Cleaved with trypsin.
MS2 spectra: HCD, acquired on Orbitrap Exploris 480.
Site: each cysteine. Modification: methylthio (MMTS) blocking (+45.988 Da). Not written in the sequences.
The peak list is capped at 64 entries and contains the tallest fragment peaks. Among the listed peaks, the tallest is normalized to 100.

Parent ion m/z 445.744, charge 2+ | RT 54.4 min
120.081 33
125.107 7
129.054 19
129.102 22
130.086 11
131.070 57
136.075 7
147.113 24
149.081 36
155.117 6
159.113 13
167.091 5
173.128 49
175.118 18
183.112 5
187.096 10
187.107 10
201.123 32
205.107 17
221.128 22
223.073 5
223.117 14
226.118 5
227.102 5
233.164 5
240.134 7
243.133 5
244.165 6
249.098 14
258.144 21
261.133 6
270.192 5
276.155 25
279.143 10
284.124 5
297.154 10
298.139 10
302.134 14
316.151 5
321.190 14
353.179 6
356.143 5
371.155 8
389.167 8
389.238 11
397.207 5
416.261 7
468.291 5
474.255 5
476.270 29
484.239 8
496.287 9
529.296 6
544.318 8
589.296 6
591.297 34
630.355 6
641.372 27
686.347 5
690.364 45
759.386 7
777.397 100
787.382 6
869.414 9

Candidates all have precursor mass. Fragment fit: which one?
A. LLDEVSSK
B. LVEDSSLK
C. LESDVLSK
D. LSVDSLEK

LSVDSLEK, choice D.

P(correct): 0.99
Ions assigned:
147.113  y1
276.155  y2
389.238  y3
476.270  y4
591.297  y5
690.364  y6
777.397  y7
201.123  b2
129.102  y1-H2O
130.086  y1-NH3
258.144  y2-H2O
759.386  y7-H2O
183.112  b2-H2O
397.207  b4-H2O
484.239  b5-H2O
173.128  a2
159.113  internal SV-CO
187.107  internal SV
243.133  internal LE
284.124  internal SVD-H2O
298.139  internal DSL-H2O
302.134  internal SVD
316.151  internal DSL
389.167  internal SVDS